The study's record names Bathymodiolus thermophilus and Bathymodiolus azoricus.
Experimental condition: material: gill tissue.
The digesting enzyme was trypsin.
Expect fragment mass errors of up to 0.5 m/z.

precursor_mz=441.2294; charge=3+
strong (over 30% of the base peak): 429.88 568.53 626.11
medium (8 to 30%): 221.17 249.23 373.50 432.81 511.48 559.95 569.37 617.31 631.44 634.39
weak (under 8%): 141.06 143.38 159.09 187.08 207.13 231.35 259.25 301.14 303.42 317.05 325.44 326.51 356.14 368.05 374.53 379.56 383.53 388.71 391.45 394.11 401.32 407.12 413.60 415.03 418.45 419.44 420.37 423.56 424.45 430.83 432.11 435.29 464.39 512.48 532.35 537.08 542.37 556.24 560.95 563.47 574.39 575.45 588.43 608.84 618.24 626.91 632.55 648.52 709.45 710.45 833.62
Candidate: ADNYLLDVDKR
Confidence in the match: 99%
Modified residues: none | Molecular formula: C57H92N16O20 | Calculated monoisotopic mass: 1320.6674 Da | Explained intensity: 62% | Cleavages seen: 8 of 10 | Measured neutral mass: 1320.666 Da
Peak identities: 303.42 (y2), 418.45 (y3), 259.25 (y4²⁺), 373.50 (y6²⁺), 249.23 (y6³⁺), 429.88 (y7²⁺), 511.48 (y8²⁺), 568.53 (y9²⁺), 626.11 (y10²⁺), 187.08 (b2), 301.14 (b3), 464.39 (b4), 159.09 (a2), 617.31 (y10-H2O²⁺ or y10-NH3²⁺)